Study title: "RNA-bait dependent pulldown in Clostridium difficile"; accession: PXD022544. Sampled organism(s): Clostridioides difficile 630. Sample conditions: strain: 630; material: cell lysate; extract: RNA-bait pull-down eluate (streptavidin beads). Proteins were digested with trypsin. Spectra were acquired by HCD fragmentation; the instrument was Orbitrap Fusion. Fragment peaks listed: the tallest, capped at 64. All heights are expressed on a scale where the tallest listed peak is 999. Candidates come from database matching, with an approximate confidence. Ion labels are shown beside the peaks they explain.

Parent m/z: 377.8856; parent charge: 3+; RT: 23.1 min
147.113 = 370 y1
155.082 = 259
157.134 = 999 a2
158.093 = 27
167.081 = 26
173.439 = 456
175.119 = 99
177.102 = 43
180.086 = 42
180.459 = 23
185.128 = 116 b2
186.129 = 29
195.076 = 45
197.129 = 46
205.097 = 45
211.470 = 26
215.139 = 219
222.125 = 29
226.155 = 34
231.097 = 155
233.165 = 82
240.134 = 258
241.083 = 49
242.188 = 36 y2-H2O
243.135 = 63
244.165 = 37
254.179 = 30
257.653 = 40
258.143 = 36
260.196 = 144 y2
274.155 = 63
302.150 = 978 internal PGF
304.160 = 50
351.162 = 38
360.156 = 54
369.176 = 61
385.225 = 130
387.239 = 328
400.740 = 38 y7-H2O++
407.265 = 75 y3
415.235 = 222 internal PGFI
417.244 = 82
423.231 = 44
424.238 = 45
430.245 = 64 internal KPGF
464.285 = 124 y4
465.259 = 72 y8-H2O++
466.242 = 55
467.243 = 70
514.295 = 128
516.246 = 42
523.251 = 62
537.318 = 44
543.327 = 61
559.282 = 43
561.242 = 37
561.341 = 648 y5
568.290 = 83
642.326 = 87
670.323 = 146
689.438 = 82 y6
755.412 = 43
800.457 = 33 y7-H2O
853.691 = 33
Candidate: ALEEKPGFIK (99%)
Mods: none; Molecular formula: C53H86N12O15; Monoisotopic mass: 1130.6336 Da; Precursor error: +1.2 ppm; Taxon: Clostridioides difficile; Residues the ladder does not order: A1-L2